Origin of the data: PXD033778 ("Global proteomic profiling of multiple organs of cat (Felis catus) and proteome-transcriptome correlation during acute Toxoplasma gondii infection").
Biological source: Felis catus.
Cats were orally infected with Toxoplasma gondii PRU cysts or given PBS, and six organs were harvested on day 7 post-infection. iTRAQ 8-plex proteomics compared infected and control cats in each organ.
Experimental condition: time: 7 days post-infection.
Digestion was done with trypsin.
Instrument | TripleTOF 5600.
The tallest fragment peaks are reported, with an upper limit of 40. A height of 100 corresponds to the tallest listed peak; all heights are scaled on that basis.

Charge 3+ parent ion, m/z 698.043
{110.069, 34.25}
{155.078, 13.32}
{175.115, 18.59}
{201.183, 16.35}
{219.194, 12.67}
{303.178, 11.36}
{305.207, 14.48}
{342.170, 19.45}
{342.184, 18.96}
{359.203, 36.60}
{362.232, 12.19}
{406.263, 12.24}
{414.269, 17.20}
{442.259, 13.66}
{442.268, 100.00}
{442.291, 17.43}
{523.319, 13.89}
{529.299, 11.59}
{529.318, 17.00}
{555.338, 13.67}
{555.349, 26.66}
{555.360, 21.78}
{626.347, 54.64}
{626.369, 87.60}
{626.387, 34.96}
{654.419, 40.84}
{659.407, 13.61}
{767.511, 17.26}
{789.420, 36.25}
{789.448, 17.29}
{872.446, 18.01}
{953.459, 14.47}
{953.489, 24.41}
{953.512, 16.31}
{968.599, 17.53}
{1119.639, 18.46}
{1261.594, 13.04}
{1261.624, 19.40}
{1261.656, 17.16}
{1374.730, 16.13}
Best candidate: (+304.21)-HIVLSGGSTM(+15.99)YPGLPSR (99%)
Elemental formula: C85[13C]7H150N25[15N]O27S
Theoretical neutral mass: 2091.1090 Da
Share of listed intensity explained: 47%
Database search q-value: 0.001
Source protein: Actin-related protein 2 (CORO2B, A0ABI7XA77)
Location: 355-371
Precursor neutral mass: 2091.107 Da
Identified fragments: y3 +PSR (359.203), y5 +GL (529.318), y6 +P (626.369), y7 +Y (789.420), b1 +(+304.21)-H (442.268), b2 +I (555.360), b3 +V (654.419), b4 +L (767.511), b7 +SGG (968.599), y13-CH4SO (1261.624), a1 (414.269), H immonium (110.069)